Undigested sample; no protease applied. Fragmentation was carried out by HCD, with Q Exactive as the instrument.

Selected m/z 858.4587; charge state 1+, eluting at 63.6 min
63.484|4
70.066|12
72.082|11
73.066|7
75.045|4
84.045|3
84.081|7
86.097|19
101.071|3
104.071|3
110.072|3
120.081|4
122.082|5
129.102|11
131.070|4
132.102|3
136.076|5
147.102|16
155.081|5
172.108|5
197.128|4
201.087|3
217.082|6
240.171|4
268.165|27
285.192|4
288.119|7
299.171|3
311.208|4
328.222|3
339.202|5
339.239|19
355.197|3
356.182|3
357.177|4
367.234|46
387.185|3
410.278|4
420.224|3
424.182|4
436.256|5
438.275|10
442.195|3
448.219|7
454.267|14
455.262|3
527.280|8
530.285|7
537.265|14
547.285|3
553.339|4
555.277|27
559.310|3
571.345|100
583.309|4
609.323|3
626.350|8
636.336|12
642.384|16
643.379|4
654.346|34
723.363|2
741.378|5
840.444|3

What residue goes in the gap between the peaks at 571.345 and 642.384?
Gap of 71.039 observed, consistent with residue mass 71.037 for alanine (A).

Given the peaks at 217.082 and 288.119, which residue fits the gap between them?
For a gap of 71.037, the match is alanine (A), with residue mass 71.037.

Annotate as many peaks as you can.
571.35 y6
642.38 y7 +A
217.08 b2 +SE
288.12 b3 +A
442.20 b5 +PG
555.28 b6 +L
654.35 b7 +V
741.38 b8 +S
553.34 y6-18
424.18 b5-18
537.27 b6-18
636.34 b7-18
723.36 b8-18
527.28 a6
626.35 a7
840.44 p-18
155.08 internal PG
201.09 internal EA
268.17 internal PGL
339.20 internal APGL
367.23 internal PGLV
454.27 internal PGLVS
70.07 imm. P
72.08 imm. V
84.05 imm. E-18
86.10 imm. L/I

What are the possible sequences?
#1 SEAPGLVSV: 99%

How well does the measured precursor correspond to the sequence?
Computed m/z 858.4567, giving +2.3 ppm error.

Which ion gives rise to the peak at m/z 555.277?
m/z 555.277 is identified as b6, representing the first 6 residues (SEAPGL), charge 1+.

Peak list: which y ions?
y6 and y7.

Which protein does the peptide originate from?
Protein FAM234A (FAM234A, Q9H0X4), residues 503 to 511.